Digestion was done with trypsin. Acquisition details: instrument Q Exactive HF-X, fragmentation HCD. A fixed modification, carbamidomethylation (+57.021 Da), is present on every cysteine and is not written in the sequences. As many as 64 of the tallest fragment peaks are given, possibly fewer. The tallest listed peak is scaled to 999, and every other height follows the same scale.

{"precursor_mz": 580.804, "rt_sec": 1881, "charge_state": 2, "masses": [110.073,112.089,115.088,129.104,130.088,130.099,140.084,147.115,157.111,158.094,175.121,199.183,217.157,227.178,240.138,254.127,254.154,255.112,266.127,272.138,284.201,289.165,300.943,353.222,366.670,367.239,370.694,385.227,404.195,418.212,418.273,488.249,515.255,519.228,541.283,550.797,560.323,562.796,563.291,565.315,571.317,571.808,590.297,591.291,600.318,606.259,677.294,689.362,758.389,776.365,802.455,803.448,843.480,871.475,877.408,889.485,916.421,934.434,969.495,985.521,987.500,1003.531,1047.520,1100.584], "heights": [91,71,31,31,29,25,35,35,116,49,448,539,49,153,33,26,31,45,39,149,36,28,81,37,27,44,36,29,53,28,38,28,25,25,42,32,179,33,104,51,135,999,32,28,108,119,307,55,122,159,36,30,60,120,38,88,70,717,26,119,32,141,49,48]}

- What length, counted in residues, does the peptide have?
  A total of 11 residues.

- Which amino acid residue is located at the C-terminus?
  R, arginine.

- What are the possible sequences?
  IIGTVASDNDR (90%)

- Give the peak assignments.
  {"112.089": "imm. R-NH3", "157.111": "y1-H2O", "158.094": "y1-NH3", "175.121": "y1", "199.183": "a2", "227.178": "b2", "272.138": "y2-H2O", "284.201": "b3", "367.239": "b4-H2O", "404.195": "y3", "515.255": "y10-H2O++", "519.228": "y4", "606.259": "y5", "677.294": "y6", "776.365": "y7", "877.408": "y8", "916.421": "y9-H2O", "934.434": "y9", "1047.520": "y10"}